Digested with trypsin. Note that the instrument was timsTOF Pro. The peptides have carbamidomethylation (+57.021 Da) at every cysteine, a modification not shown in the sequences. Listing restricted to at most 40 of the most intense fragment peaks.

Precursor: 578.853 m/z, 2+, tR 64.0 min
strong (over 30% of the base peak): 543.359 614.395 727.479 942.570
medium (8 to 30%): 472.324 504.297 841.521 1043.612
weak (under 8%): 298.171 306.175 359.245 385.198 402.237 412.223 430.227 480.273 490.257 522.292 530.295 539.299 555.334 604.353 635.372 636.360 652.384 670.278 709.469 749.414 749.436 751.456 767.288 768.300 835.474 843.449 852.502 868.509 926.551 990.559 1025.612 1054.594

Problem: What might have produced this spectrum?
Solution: ITTNIAALALR 99%

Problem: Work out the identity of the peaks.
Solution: {"y_4": 472.324, "y_5": 543.359, "y_6": 614.395, "y_7": 727.479, "y_8": 841.521, "y_9": 942.570, "y_10": 1043.612, "b_4": 430.227, "y_10-H2O": 1025.612, "b_3-H2O": 298.171}

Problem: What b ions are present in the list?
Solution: b4.